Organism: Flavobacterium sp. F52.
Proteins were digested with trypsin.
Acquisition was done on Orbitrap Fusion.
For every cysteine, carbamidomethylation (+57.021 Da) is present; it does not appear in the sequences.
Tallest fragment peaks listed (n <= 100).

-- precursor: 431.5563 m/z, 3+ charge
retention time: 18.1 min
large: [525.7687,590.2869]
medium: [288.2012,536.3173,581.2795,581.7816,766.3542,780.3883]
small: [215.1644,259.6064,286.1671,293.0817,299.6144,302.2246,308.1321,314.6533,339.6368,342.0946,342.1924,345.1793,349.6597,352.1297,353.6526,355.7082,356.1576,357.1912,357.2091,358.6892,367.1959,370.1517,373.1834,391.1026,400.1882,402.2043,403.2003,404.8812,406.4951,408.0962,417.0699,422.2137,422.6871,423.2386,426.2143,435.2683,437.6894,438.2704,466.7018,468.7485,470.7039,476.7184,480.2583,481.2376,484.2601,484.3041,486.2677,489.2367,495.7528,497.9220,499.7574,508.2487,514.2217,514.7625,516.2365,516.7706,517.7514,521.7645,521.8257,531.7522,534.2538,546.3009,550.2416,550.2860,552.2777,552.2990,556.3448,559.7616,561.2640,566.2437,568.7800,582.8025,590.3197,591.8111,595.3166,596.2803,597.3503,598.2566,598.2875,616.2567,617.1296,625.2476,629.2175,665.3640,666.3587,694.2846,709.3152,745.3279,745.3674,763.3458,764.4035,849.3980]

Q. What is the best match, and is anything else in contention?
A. LENRDETFIR
Reliability: 99%
Next best: -

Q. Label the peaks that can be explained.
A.
  288.2012 y2
  435.2683 y3
  536.3173 y4
  665.3640 y5
  780.3883 y6
  468.7485 y7++
  525.7687 y8++
  590.2869 y9++
  314.6533 b5++
  516.7706 y8-H2O++
  581.2795 y9-H2O++
  581.7816 y9-NH3++

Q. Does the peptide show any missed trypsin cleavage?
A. Count: 1. Location: after R4.

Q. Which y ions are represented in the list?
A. y2, y3, y4, y5, y6, y7, y8 and y9.